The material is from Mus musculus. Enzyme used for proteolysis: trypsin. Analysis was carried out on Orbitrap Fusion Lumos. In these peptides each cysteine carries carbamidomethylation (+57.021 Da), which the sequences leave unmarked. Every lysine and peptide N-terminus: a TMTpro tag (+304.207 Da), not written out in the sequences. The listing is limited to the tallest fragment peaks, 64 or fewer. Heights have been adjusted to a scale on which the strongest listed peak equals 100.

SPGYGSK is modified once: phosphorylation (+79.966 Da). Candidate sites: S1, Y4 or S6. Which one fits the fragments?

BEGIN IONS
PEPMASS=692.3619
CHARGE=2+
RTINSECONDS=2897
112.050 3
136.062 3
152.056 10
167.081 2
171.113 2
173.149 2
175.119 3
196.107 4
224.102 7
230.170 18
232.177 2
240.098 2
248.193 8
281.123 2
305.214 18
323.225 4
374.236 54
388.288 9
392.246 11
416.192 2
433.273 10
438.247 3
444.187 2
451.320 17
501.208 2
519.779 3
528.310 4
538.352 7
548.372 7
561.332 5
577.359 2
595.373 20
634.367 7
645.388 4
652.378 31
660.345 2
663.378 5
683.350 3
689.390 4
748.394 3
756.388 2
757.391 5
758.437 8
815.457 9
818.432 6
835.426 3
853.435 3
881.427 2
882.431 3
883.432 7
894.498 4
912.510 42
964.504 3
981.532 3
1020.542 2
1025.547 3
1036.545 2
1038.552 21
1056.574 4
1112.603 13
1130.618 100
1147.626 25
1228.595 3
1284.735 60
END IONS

On the basis of y4 at 758.437, y5 at 815.457 and y6 at 912.510, the site that fits is S1, not Y4. There is a fit between y3 at 595.373, y5 at 815.457 and y6 at 912.510 and S1, and none between y3 at 595.373, y5 at 815.457 and y6 at 912.510 and S6. The modification lies on S1, hence S(+79.97)PGYGSK.

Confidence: firm, 99%
Peak assignments: {"451.320": "y1", "538.352": "y2", "595.373": "y3", "758.437": "y4", "815.457": "y5", "912.510": "y6", "577.359": "y3-18", "894.498": "y6-18", "528.310": "b3-98", "748.394": "b5-98", "835.426": "b6-98", "683.350": "precursor-18^2+", "305.214": "whole tag"}